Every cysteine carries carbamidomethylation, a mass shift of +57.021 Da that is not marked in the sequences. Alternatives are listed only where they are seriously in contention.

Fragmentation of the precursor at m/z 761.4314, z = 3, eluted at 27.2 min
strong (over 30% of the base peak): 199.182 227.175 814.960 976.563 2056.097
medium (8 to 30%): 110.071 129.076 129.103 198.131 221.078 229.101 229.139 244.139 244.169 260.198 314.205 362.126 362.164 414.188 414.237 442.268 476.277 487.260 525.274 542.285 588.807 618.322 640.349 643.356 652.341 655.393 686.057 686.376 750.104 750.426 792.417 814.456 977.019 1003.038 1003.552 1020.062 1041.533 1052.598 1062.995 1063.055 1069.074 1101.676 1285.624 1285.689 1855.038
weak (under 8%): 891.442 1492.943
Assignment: LLSNNLLTKPHFLTDVSELK (probable, 90%)
Mods: none | Calculated mass: 2281.2682 Da | Error: +1.8 ppm | Share of listed intensity explained: 47% | Measured neutral mass: 2281.272 Da | Order not fixed by the main ion series: L7-K9, P10-V16, S17-E18, L19-K20
Identified fragments: y2 (260.198), y4 (476.277), y11 (1285.689), y11^2 (643.356), y14^2 (814.456), y16 (1855.038), y18 (2056.097), b2 (227.175), b3 (314.205), b5 (542.285), y1-18 (129.103), y18-17^2 (1020.062), b5-17 (525.274), b18-18^2 (1003.038), b18-17^2 (1003.552), a2 (199.182), internal NLLT (442.268), imm(H) (110.071)

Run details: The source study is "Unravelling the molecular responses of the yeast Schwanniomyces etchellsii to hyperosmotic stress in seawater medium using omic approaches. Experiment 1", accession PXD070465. Sample conditions: organism: Schwanniomyces etchellsii; strain: CECT 11406; material: yeast cells. Peptides were generated by digestion with trypsin. Mass spectrometer: TripleTOF 6600+.